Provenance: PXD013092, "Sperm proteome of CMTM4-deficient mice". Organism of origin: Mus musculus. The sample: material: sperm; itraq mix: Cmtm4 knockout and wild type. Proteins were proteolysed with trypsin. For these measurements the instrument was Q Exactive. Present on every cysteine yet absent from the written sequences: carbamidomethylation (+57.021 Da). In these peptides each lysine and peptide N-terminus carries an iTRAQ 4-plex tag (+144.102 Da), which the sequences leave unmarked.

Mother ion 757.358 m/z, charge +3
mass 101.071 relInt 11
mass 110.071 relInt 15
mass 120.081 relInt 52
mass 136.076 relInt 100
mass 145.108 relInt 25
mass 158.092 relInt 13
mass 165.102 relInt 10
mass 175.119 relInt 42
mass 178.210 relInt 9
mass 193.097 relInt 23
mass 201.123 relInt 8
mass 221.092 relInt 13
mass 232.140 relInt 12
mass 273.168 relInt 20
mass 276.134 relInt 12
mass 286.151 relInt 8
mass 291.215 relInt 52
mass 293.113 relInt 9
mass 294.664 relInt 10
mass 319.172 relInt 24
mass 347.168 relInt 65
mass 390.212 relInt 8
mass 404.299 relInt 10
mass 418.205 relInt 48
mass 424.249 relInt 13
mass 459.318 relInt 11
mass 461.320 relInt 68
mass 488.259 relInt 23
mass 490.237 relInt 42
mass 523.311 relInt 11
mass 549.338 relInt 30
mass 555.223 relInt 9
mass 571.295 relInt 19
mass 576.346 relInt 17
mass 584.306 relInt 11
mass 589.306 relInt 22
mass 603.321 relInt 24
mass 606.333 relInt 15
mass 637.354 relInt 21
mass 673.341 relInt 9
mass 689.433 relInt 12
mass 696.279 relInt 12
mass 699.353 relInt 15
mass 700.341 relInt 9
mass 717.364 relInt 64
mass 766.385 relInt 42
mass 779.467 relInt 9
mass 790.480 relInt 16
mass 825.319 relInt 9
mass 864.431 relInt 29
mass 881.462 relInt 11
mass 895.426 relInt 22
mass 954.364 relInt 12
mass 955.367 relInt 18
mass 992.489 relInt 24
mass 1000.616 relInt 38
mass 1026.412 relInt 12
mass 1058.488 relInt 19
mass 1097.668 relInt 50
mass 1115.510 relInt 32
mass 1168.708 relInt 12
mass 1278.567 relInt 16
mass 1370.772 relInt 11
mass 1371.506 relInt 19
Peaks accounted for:
- y1, 175.119
- y2, 232.140
- y3, 319.172
- y5, 490.237
- y6, 603.321
- y7, 766.385
- y8, 895.426
- y9, 1058.488
- y10, 1115.510
- y11, 1278.567
- b1, 273.168
- b3, 488.259
- b4, 589.306
- b5, 717.364
- b6, 864.431
- b7, 992.489
- y1-NH3, 158.092
- b4-H2O, 571.295
- b5-H2O, 699.353
- b5-NH3, 700.341
- int(YG-CO), 193.097
- int(YG), 221.092
- int(QF), 276.134
- int(YE), 293.113
- imm(Q), 101.071
- imm(F), 120.081
- imm(Y), 136.076
- tag ion, 145.108
Peptide matches: {"QTNTQFQYGYEYLGNSGR": 0.99}
Modified residues: only the fixed ones
Molecular formula: C97[13C]3H144N27[15N]O33
Calculated monoisotopic mass: 2269.0522 Da
Intensity explained: 52%
Cleavages seen: 15 of 17
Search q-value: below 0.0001
Protein match: Dynein axonemal heavy chain 2 (Dnah2, P0C6F1)
Measured neutral mass: 2269.052 Da
Order taken from the database: T2-N3, G14-N15